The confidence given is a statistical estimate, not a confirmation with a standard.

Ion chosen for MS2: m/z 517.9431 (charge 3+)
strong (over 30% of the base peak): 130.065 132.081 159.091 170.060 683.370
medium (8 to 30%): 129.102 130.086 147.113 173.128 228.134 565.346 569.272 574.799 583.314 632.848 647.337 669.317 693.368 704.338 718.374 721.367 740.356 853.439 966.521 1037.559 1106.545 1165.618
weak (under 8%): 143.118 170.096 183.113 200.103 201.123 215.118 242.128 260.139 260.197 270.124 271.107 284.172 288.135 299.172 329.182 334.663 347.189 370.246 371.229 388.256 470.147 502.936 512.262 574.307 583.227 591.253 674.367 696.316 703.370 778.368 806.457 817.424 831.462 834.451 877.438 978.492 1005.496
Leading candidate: no reliable match

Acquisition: The sample analysed here came from Trichoplusia ni. The sample: strain: High Five cells; material: purified recombinant human UBR4/KCMF1/CALM1 complex with copurified insect proteins; extract: HisTrap affinity and size-exclusion purification. Protein cleavage by trypsin. These are HCD spectra acquired on Orbitrap Exploris 480.